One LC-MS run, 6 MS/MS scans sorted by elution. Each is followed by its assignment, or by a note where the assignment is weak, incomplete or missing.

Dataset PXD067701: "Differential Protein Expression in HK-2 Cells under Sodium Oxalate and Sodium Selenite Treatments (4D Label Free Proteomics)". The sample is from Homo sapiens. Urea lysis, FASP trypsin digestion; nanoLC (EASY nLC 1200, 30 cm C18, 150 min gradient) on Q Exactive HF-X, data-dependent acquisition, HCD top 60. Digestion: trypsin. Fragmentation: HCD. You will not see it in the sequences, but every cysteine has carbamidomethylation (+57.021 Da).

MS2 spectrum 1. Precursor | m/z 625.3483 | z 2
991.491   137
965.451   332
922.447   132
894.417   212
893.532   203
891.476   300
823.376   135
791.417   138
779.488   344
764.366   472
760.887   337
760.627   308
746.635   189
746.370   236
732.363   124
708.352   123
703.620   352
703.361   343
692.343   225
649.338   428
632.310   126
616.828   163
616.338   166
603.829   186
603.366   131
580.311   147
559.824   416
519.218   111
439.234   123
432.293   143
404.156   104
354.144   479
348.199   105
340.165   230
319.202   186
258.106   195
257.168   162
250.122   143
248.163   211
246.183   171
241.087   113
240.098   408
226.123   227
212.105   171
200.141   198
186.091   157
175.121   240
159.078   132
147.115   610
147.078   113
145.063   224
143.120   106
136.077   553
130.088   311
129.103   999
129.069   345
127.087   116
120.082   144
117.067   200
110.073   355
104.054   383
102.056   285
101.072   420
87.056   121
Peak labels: 87.056 imm. N, 101.072 imm. Q, 104.054 imm. M, 110.073 imm. H, 129.103 y(1)-H2O, 130.088 y(1)-NH3, 147.115 y(1), 248.163 y(2), 319.202 y(3), 340.165 internal-PQN, 432.293 y(4), 559.824 y(10)(2+), 616.338 precursor-H2O(2+), 616.828 precursor-NH3(2+), 779.488 y(7), 893.532 y(8)
Proposed peptide: MPQNPHIIATK
Conf.: very high, 99%
Calculated monoisotopic mass: 1248.6649 Da
Precursor error: +13.7 ppm
Bonds covered: 7 of 10
Protein: Histone-binding protein RBBP7 (RBBP7, Q16576)
Peptide ends: one end was not made by the enzyme
Stretches of unproven order: P2-Q3, P5-I7

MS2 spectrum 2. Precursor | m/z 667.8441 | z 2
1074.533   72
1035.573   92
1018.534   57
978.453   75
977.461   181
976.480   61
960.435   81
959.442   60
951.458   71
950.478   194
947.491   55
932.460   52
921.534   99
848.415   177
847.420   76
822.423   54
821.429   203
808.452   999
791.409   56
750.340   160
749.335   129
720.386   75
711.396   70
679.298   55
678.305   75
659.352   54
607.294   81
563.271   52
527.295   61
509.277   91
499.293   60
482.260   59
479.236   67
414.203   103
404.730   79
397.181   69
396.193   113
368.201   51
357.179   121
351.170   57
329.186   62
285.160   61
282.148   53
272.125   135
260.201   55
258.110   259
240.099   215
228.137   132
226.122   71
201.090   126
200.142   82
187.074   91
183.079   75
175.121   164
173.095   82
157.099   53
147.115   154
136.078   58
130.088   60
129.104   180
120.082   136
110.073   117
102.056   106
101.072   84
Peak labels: 101.072 imm. Q, 102.056 a(1), 129.104 y(1)-H2O, 130.088 y(1)-NH3, 147.115 y(1), 173.095 a(2), 183.079 b(2)-H2O, 201.090 b(2), 272.125 b(3), 479.236 y(4), 607.294 y(5), 720.386 y(6), 821.429 y(7), 932.460 y(8)-H2O, 950.478 y(8)
Proposed peptide: EAALETIQNMSK
Conf.: very high, 99%
Calculated monoisotopic mass: 1333.6548 Da
Precursor error: +14.1 ppm
Bonds covered: 8 of 11
Protein: 26S proteasome non-ATPase regulatory subunit 11 (PSMD11, O00231)
Peptide ends: one end was not made by the enzyme
Stretches of unproven order: E1-A2, N9-S11

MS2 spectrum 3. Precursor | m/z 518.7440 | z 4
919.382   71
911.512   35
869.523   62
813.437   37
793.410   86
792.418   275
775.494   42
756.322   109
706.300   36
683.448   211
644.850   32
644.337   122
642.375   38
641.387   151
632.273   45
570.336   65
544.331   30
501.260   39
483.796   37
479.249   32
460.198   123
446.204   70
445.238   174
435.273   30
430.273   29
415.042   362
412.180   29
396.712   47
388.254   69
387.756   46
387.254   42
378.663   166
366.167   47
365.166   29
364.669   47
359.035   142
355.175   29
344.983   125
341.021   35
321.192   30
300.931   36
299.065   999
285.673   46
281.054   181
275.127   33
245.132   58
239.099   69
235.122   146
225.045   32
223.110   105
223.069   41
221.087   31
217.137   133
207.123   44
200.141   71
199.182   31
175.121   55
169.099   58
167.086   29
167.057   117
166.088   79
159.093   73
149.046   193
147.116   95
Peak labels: 166.088 y(1), 275.127 b(2), 378.663 b(7)(2+), 412.180 b(3), 460.198 b(8)(2+), 632.273 b(12)-H2O(2+), 644.337 y(5), 756.322 b(7), 919.382 b(8)
Proposed peptide: HHHTDGAYFGTGFPHMLF
Conf.: moderate, 65%

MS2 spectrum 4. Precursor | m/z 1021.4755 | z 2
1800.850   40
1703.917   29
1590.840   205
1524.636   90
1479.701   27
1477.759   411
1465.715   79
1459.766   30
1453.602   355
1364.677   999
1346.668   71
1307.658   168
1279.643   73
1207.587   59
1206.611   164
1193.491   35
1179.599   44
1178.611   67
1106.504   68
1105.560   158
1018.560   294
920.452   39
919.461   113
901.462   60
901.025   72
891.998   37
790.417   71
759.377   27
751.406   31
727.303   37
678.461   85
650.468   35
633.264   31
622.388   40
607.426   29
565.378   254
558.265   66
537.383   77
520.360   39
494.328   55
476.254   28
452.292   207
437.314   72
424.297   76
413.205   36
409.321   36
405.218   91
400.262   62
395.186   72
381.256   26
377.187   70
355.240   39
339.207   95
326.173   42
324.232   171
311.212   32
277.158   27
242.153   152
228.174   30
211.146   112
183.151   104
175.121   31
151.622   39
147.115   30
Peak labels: 175.121 y(1), 242.153 b(2), 405.218 b(3), 727.303 y(12)(2+), 919.461 b(8)-NH3, 1193.491 y(10), 1453.602 y(12), 1524.636 y(13)
Proposed peptide: LQYLAPYSGCSMGEYFR
Conf.: moderate, 75%

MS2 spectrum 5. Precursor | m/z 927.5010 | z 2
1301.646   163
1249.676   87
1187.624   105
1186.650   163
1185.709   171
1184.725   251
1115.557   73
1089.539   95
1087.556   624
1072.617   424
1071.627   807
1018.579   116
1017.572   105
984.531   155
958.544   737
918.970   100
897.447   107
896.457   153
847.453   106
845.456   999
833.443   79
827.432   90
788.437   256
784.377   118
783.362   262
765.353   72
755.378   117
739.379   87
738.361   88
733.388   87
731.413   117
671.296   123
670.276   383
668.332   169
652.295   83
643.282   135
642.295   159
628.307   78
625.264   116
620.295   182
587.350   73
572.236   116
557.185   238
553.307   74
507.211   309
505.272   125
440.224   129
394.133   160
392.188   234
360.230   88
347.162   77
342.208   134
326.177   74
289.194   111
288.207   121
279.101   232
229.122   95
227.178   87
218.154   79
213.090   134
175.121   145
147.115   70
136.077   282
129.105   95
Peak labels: 129.105 y(1)-H2O, 136.077 imm. Y, 147.115 y(1), 218.154 y(2), 227.178 internal-LI, 229.122 internal-DL, 279.101 b(2), 289.194 y(3), 342.208 internal-DLI, 360.230 y(4), 392.188 internal-YDL, 505.272 internal-YDLI, 507.211 internal-DYDL, 557.185 b(4), 587.350 y(7), 670.276 b(5), 731.413 y(9), 765.353 b(6)-H2O, 783.362 b(6), 788.437 y(10), 827.432 y(11)-H2O, 845.456 y(11), 896.457 b(7), 918.970 precursor-NH3(2+), 958.544 y(12), 1071.627 y(13), 1184.725 y(14)
Proposed peptide: YDYDLIIIGGGSGGLAAAK
Conf.: very high, 99%
Calculated monoisotopic mass: 1852.9571 Da
Precursor error: +16.4 ppm
Bonds covered: 13 of 18
Protein: Thioredoxin reductase 1, cytoplasmic (TXNRD1, Q16881)
Peptide ends: one end was not made by the enzyme
Stretches of unproven order: Y1-D2, Y3-D4, G11-S12, G13-L15

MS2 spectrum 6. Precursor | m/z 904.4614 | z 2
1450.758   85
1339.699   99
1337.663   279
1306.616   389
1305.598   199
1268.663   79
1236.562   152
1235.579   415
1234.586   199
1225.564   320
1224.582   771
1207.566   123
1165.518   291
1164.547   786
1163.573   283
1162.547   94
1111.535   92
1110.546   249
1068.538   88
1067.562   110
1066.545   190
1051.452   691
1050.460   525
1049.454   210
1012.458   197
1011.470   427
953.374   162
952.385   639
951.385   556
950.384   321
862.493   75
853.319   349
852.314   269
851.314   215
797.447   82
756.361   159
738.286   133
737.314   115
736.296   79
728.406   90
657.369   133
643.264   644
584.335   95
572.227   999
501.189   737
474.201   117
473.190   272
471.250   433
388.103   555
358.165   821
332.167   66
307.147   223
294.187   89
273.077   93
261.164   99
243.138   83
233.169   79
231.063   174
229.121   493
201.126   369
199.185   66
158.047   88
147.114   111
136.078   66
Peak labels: 147.114 y(1), 201.126 a(2), 229.121 b(2), 294.187 y(2), 358.165 b(3), 471.250 b(4), 584.335 b(5), 797.447 b(7), 1011.470 y(8), 1110.546 y(9), 1207.566 y(10)-NH3, 1224.582 y(10), 1337.663 y(11), 1450.758 y(12)
Proposed peptide: DLELINVCNENSLFK
Conf.: very high, 99%
Calculated monoisotopic mass: 1806.8822 Da
Precursor error: +14.4 ppm
Bonds covered: 8 of 14
Protein: Clathrin heavy chain 1 (CLTC, Q00610)
Peptide ends: one end was not made by the enzyme
Stretches of unproven order: D1-L2, C8-L13